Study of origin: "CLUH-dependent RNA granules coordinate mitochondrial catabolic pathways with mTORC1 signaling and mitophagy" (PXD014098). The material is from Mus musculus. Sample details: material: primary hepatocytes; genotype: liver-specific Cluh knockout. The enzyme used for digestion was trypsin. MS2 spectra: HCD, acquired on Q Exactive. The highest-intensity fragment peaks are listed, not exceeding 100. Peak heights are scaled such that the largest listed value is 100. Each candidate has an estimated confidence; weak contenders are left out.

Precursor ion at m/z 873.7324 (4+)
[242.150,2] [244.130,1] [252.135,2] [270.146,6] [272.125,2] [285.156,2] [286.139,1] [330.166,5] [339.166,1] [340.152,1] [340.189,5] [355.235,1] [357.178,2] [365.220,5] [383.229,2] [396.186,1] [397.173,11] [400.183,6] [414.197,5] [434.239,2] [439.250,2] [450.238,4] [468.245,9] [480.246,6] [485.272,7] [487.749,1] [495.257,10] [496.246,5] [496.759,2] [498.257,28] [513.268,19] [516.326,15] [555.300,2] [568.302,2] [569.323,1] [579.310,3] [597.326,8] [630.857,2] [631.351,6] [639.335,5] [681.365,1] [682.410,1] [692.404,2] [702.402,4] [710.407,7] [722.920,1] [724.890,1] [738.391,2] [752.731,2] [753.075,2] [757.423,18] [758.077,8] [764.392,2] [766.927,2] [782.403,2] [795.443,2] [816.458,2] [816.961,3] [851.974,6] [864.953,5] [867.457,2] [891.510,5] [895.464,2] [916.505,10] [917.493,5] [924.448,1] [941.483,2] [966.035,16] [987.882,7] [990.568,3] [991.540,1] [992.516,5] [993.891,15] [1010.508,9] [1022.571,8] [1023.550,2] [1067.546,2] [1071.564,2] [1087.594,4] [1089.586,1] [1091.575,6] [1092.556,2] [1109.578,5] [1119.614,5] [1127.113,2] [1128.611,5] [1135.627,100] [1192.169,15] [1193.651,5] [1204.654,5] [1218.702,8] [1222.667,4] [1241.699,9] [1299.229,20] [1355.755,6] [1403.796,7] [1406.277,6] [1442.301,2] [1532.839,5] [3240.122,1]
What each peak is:
- 516.326: y5
- 631.351: y6 +D
- 891.510: y8 +FL
- 990.568: y9 +V
- 1119.614: y10 +E
- 1218.702: y11 +V
- 1403.796: y13 +GK
- 702.402: y13 2+
- 1532.839: y14 +E
- 766.927: y14 2+
- 816.458: y15 2+ +V
- 851.974: y16 2+ +A
- 916.505: y17 2+ +E
- 966.035: y18 2+ +V
- 1022.571: y19 2+ +I
- 1135.627: y21 2+ +PE
- 757.423: y21 3+
- 1192.169: y22 2+ +L
- 1241.699: y23 2+ +V
- 1299.229: y24 2+ +D
- 1355.755: y25 2+ +I
- 1406.277: y26 2+ +T
- 993.891: y28 3+ +PA
- 242.150: b2 +QL
- 357.178: b3 +D
- 414.197: b4 +G
- 513.268: b5 +V
- 681.365: b7 +PA
- 782.403: b8 +T
- 1010.508: b10 +ID
- 1109.578: b11 +V
- 1222.667: b12 +L
- 1127.113: y21-NH3 2+
- 339.166: b3-H2O
- 340.152: b3-NH3
- 396.186: b4-H2O
- 397.173: b4-NH3
- 495.257: b5-H2O
- 496.246: b5-NH3
- 764.392: b8-H2O
- 992.516: b10-H2O
- 1091.575: b11-H2O
- 1092.556: b11-NH3
- 1204.654: b12-H2O
- 1128.611: b22-H2O 2+
- 485.272: a5
- 252.135: internal PAT-H2O
- 270.146: internal PAT
- 272.125: internal DGV
- 286.139: internal LDG
- 330.166: internal TID
- 340.189: internal LPE
- 383.229: internal PATI
- 498.257: internal PATID
- 597.326: internal PATIDV
- 639.335: internal PEIVEA
- 816.961: y15 2+ iso1
Proposed peptide: QLDGVPATIDVLPEIVEAVEGKVEVFLDGGVRK (confidence 0.99)
Chemical formula: C157H259N39O50 | Explained intensity: 79% | Bonds covered: 23 of 32 | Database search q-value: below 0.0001 | Protein match: 2-Hydroxyacid oxidase 1 (Hao1, Q9WU19) | Location: 264-296 | Stretches of unproven order: Q1-L2, P6-A7, P13-E14, G21-K22, F26-L27, G29-K33